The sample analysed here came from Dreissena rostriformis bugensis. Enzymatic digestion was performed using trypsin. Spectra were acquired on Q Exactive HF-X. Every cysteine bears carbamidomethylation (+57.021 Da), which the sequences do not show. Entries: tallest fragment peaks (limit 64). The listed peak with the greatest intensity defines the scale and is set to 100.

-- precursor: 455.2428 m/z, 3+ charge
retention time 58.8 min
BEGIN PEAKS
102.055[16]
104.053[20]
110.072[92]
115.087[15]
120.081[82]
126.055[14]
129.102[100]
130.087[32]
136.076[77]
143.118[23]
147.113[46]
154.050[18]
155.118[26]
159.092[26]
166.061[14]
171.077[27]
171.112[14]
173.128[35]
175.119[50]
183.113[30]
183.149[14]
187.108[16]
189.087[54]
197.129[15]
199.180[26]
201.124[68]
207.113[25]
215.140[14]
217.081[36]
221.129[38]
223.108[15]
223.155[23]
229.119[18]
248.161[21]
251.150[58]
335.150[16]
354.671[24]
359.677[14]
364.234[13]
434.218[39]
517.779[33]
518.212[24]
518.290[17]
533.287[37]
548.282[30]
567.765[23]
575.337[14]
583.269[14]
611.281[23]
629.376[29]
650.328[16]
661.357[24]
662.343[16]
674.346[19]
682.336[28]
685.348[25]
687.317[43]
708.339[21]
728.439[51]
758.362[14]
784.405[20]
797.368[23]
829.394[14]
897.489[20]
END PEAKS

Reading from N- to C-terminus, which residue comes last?
K (lysine).

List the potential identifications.
SELHLVHWNTK - confident, 99%

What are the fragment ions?
129.102  y1-H2O
110.072  imm. H
189.087  a2
147.113  y1
217.081  b2
517.779  y8^2
130.087  y1-NH3
548.282  y4
159.092  imm. W
685.348  y5
661.357  b6-H2O
248.161  y2
784.405  y6
897.489  y7
102.055  imm. E
364.234  LHL internal

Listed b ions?
b2.

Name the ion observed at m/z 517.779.
Ion: y8^2. m/z: 517.779. Corresponds to the last 8 residues (HLVHWNTK), charge 2+.